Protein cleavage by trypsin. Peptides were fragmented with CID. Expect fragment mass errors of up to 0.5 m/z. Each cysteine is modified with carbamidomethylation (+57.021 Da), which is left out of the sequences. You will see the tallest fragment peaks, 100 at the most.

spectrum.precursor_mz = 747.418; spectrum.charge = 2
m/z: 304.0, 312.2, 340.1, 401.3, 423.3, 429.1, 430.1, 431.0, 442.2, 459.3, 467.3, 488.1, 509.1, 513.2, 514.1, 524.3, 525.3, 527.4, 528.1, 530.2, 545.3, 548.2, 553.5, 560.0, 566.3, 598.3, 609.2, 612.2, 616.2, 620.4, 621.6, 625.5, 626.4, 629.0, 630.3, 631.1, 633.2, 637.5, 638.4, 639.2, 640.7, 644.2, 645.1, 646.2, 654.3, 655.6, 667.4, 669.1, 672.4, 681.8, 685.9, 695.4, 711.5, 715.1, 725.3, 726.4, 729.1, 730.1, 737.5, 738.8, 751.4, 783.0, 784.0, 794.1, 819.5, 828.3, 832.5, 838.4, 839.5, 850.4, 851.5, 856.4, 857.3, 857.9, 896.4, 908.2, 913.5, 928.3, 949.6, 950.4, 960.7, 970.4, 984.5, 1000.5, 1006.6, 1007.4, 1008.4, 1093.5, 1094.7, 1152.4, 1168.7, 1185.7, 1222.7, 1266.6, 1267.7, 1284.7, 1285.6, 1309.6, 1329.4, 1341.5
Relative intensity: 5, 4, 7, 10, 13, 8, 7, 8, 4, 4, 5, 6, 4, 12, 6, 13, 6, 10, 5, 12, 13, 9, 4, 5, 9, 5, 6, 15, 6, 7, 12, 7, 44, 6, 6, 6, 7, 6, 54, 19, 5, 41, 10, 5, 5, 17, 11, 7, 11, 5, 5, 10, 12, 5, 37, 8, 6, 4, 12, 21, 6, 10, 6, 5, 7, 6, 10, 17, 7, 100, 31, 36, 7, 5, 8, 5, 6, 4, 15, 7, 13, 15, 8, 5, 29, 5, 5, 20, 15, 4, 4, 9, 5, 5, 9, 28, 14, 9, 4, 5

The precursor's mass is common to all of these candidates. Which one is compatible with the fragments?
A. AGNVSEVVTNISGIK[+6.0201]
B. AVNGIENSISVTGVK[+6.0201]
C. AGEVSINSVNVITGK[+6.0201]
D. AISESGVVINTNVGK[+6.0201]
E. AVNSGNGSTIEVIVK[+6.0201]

AISESGVVINTNVGK[+6.0201] (D).

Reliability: secure, 99%
Interpreted peaks: 850.4 (y8), 638.4 (y6), 626.4 (b7-H2O), 644.2 (b7), 725.3 (b8-H2O), 856.4 (b9), 851.5 (y8 13C), 1006.6 (y10), 1284.7 (b13), 1093.5 (y11), 639.2 (y6 13C), 655.6 (y13++), 838.4 (b9-H2O), 949.6 (y9), 1094.7 (y11 13C), 970.4 (b10), 1285.6 (b13 13C), 423.3 (y4), 524.3 (y5), 545.3 (b6), 645.1 (b7 13C), 401.3 (b4), 832.5 (y8-H2O), 1267.7 (b13-NH3), 1185.7 (b12), 1309.6 (y13), 726.4 (b8-H2O 13C), 839.5 (b9-H2O 13C), 950.4 (y9 13C), 857.3 (b9 13C), 751.4 (y7), 1222.7 (y12), 1007.4 (y10 13C), 1266.6 (b13-H2O), 1168.7 (b12-NH3)